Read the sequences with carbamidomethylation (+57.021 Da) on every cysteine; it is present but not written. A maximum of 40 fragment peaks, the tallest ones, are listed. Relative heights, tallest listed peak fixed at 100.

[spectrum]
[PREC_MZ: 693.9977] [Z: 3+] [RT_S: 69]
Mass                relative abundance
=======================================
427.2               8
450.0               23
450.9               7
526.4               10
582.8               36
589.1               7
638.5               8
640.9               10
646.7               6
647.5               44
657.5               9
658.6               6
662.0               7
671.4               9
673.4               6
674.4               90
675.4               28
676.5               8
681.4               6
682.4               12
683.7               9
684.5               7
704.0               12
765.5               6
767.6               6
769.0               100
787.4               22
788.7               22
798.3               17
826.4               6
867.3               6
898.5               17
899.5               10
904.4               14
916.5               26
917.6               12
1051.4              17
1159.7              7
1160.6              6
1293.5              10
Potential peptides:
* QGLQSCTEFLELPEATEK (confidence 0.90)
Matched intensity: 57%
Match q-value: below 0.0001
Precursor neutral mass: 2078.971 Da
Peak identities: 427.2 [b4], 526.4 [b9^2], 582.8 [b10^2], 589.1 [y10^2], 638.5 [b11-18^2], 647.5 [b11^2], 674.4 [y6], 675.4 [y6 iso1], 704.0 [y12^2 or b12^2], 787.4 [y7], 898.5 [y8-18], 899.5 [y8-18 iso1], 904.4 [b8], 916.5 [y8], 917.6 [y8 iso1], 1051.4 [b9], 1159.7 [y10-17], 1160.6 [y10-17 iso1], 1293.5 [b11]

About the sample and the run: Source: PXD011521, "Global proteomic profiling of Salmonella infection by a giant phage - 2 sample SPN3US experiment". Enzyme: trypsin. The instrument used was LTQ Orbitrap Velos. Fragment tolerance: 0.5 m/z.